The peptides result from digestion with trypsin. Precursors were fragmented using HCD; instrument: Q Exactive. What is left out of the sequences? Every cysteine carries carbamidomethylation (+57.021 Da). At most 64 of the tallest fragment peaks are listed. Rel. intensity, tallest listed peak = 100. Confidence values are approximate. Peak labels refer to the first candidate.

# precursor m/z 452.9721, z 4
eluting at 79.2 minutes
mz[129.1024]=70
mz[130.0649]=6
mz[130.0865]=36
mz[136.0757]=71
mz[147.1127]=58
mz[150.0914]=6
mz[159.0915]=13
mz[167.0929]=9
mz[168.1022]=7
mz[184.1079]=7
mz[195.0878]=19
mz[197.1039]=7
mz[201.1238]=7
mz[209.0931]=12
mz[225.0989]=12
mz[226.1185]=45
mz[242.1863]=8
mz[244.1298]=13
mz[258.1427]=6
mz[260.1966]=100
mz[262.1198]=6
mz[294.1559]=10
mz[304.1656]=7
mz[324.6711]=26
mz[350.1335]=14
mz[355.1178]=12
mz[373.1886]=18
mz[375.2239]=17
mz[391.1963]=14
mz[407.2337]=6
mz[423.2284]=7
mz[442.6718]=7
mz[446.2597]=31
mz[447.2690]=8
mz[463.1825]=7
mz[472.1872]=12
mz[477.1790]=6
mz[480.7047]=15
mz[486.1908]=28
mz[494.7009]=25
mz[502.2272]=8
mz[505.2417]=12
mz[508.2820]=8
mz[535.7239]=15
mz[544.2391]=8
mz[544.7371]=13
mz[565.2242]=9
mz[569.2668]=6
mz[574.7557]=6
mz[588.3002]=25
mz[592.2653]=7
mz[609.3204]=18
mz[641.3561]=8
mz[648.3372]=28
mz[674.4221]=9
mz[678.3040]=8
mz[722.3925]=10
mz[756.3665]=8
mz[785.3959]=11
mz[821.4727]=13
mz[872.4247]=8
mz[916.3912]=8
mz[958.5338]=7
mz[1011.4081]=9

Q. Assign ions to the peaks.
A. 129.1024 (y1-H2O) | 130.0865 (y1-NH3) | 136.0757 (imm. Y) | 147.1127 (y1) | 167.0929 (internal-GH-CO) | 195.0878 (internal-GH) | 226.1185 (b2-H2O) | 242.1863 (y2-H2O) | 244.1298 (b2) | 260.1966 (y2) | 262.1198 (internal-FN) | 294.1559 (internal-GHV) | 350.1335 (internal-YAD) | 355.1178 (internal-CGH) | 373.1886 (b3-H2O) | 375.2239 (y3) | 391.1963 (b3) | 446.2597 (y4) | 486.1908 (b8-NH3²⁺) | 494.7009 (b8²⁺) | 505.2417 (b4) | 508.2820 (y9²⁺) | 535.7239 (b9-NH3²⁺) | 544.2391 (b9²⁺) | 588.3002 (y10²⁺) | 592.2653 (b10-NH3²⁺) | 609.3204 (y5) | 821.4727 (y7) | 958.5338 (y8)

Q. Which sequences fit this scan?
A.
1. DKFNECGHVLYADIK: 99%

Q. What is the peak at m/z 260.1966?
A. The peak at m/z 260.1966 is y2: the last 2 residues (IK), charge 1+.

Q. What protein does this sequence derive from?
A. Heterogeneous nuclear ribonucleoprotein M (HNRNPM, P52272), residues 671 to 685.

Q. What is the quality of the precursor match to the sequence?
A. The computed m/z is 452.9714; the error is therefore +1.6 ppm.